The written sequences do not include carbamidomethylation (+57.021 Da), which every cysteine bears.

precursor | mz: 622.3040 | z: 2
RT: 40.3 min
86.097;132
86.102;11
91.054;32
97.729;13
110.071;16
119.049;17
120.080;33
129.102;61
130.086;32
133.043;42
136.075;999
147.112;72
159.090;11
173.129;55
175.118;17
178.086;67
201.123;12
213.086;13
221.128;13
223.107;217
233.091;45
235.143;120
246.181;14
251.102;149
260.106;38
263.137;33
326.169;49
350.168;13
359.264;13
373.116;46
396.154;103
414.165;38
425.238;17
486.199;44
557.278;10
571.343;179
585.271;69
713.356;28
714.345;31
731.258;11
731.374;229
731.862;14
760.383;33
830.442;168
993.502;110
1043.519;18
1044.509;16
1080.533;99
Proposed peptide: YSYVCPDLVK (very strong)
Modified residues: only the fixed ones
Elemental formula: C57H86N12O17S
Theoretical neutral mass: 1242.5955 Da
Precursor mass error: -1.6 ppm
Matched intensity: 87%
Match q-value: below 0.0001
Order not shown by the fragments: P6-D7
Fragment assignments:
* 86.097 = immonium L/I
* 129.102 = y1-H2O
* 130.086 = y1-NH3
* 133.043 = immonium C(cam)
* 136.075 = immonium Y
* 147.112 = y1
* 213.086 = internal-PD
* 223.107 = a2
* 233.091 = b2-H2O
* 235.143 = internal-YV-CO
* 246.181 = y2
* 251.102 = b2
* 260.106 = internal-VC
* 263.137 = internal-YV
* 326.169 = internal-PDL
* 350.168 = internal-SYV
* 359.264 = y3
* 373.116 = internal-CPD
* 396.154 = b3-H2O
* 414.165 = b3
* 425.238 = internal-PDLV
* 486.199 = internal-CPDL
* 571.343 = y5
* 713.356 = y6-H2O
* 714.345 = y6-NH3
* 731.374 = y6
* 830.442 = y7
* 993.502 = y8
* 1080.533 = y9

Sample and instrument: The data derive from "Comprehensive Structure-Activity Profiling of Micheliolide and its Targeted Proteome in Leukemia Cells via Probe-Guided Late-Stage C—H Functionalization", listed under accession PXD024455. The specimen is from Homo sapiens. Proteins were proteolysed with trypsin. The measurements used Q Exactive Plus as the mass spectrometer and HCD for fragmentation.